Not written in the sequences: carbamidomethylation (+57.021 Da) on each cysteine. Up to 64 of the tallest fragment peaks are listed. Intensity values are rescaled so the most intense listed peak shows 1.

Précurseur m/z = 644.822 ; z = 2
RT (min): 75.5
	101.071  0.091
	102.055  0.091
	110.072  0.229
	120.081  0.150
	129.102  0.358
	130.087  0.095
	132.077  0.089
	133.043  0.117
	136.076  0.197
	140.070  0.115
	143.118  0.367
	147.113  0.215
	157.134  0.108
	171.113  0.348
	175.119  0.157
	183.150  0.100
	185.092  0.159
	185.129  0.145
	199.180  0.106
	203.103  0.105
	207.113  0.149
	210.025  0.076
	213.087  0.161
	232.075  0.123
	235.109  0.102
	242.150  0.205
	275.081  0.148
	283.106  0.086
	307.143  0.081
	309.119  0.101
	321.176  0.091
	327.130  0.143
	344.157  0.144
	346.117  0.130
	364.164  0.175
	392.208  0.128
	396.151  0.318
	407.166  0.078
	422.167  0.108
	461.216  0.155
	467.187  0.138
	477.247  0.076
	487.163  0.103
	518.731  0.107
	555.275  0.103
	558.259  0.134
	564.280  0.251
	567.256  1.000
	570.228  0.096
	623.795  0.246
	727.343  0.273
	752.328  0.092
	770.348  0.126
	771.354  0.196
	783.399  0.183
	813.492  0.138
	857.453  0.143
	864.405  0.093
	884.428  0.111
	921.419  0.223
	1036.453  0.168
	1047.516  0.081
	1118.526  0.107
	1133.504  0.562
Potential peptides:
1. AVAYLTDYASSK (99%)
Chemical formula: C58H89N13O20
Matched intensity: 24%
Cleavages seen: 8 of 11
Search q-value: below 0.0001
Neutral mass: 1287.629 Da
Fragment matches: 129.102 y1-H2O | 130.087 y1-NH3 | 136.076 imm(Y) | 143.118 a2 | 147.113 y1 | 171.113 b2 | 242.150 b3 | 321.176 y3 | 392.208 y4 | 555.275 y5 | 771.354 y7 | 884.428 y8 | 1047.516 y9 | 1118.526 y10

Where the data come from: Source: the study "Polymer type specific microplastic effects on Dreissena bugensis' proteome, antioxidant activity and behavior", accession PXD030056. Source organism: Dreissena rostriformis bugensis. The sample: material: digestive gland. Enzyme: trypsin. The experiment used Q Exactive HF-X as its mass spectrometer.